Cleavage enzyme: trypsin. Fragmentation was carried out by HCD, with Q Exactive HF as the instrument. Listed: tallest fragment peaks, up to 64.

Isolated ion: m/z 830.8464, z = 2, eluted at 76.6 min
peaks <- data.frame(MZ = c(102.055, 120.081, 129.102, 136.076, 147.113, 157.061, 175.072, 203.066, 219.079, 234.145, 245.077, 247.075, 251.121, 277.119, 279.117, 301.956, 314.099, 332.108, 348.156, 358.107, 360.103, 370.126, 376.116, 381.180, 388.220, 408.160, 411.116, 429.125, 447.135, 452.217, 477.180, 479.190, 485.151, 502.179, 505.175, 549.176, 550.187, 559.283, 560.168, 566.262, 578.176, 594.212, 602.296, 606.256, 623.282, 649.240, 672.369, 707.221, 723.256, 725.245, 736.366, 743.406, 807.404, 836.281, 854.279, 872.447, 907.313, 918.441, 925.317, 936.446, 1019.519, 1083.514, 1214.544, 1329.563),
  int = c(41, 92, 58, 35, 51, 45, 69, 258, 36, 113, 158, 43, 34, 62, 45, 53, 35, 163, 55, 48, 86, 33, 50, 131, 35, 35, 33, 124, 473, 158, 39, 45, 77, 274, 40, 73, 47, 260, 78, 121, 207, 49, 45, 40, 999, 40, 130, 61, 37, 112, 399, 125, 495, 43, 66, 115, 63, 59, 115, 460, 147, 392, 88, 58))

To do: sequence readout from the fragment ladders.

The precursor ion (m/z 830.8464, charge 2+) has a neutral mass of 1659.678 Da.

y ions, from the C-terminus, starting at water plus a proton (19.018):
y1 147.113: +128.095 = K
y2 234.145: +87.032 = S
y3 381.180: +147.035 = M(+15.99)
y4 452.217: +71.037 = A
y5 566.262: +114.045 = N
y6 623.282: +57.020 = G
y7 736.366: +113.084 = L/I
y8 807.404: +71.038 = A
y9 936.446: +129.042 = E
y10 1083.514: +147.068 = F
y11 1214.544: +131.030 = M
The whole peptide (MH+) lies 446.14 above the last y ion, matching unidentified residues

Series: b; read from: N-terminus; start: a proton (1.007):
b2 203.066: +202.059 = perhaps A + M, or D + S (order unknown)
b3 332.108: +129.042 = E
b4 447.135: +115.027 = D
b5 578.176: +131.041 = M
b6 725.245: +147.069 = F
b7 854.279: +129.034 = E
b8 925.317: +71.038 = A

Partial sequence: (202.059 Da)EDMFEALGNAM[Oxidation]SK. Each L may be isoleucine.

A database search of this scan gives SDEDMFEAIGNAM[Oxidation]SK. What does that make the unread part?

SD weighs 202.059, for the gap of 202.059.
Total: 1659.676 Da calculated, 1659.678 Da from the precursor.

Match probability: 0.99
Assigned peaks: 147.113 y_1, 234.145 y_2, 381.180 y_3, 452.217 y_4, 566.262 y_5, 623.282 y_6, 736.366 y_7, 807.404 y_8, 936.446 y_9, 1083.514 y_10, 1214.544 y_11, 203.066 b_2, 332.108 b_3, 447.135 b_4, 578.176 b_5, 725.245 b_6, 854.279 b_7, 925.317 b_8, 129.102 y_1-18, 388.220 y_4-64, 559.283 y_6-64, 606.256 y_6-17, 672.369 y_7-64, 743.406 y_8-64, 872.447 y_9-64, 918.441 y_9-18, 1019.519 y_10-64, 314.099 b_3-18, 429.125 b_4-18, 560.168 b_5-18, 836.281 b_7-18, 907.313 b_8-18, 175.072 a_2, 219.079 int(AM[Oxidation]), 245.077 int(DE), 247.075 int(DM), 251.121 int(MF-28), 277.119 int(FE), 279.117 int(MF), 348.156 int(FEA), 358.107 int(EDM-18), 360.103 int(DED), 376.116 int(EDM), 408.160 int(MFE), 102.055 imm. E, 120.081 imm. F